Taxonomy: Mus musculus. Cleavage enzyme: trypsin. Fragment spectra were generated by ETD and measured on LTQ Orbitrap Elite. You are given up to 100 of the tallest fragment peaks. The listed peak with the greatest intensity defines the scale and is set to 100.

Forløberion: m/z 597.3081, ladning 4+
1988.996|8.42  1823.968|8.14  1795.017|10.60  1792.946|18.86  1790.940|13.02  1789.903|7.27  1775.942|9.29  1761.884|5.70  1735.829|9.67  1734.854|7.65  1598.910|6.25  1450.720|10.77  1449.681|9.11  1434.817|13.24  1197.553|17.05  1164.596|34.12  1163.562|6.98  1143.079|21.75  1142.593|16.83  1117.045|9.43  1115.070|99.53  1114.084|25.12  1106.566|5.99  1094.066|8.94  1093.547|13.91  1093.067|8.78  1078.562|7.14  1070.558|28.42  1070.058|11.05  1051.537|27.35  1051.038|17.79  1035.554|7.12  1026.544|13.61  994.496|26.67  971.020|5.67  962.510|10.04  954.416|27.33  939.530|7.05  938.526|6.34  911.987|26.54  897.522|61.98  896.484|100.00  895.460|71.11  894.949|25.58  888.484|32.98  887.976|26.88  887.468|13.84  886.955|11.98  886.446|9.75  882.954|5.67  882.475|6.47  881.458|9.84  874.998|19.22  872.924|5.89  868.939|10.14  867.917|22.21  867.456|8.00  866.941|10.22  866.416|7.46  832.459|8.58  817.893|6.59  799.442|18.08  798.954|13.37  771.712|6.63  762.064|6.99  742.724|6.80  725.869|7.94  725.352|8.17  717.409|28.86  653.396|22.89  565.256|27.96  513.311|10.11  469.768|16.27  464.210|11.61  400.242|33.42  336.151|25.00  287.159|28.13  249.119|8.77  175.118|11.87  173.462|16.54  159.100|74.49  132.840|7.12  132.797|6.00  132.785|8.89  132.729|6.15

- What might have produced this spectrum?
    SGSSQTEPYLERPSPTRPLQR 99%

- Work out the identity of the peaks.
  159.10: z1
175.12: y1
249.12: c3
287.16: z2
336.15: c4
400.24: z3
464.21: c5
469.77: z8^2
513.31: y4
565.26: c6
653.40: z5
717.41: z12^2
725.35: c13^2
742.72: z19^3
867.92: c16^2
911.99: z15^2
938.53: z8
939.53: z8 isotope
954.42: c9
962.51: z16^2
994.50: c18^2
1026.54: z17^2
1051.04: c19^2
1051.54: c19^2 isotope
1070.06: z18^2
1115.07: c20^2
1434.82: z12+H
1823.97: z15+H

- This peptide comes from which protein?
  DENN domain-containing protein 4B (Dennd4b, Q3U1Y4), residues 917 to 937.

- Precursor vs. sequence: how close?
  That is an error of -0.2 ppm, since the calculated m/z is 597.3082.

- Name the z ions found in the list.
  z1, z2, z3, z5, z8, z12, z15, z16, z17, z18 and z19.

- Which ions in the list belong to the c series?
  c3, c4, c5, c6, c9, c13, c16, c18, c19 and c20.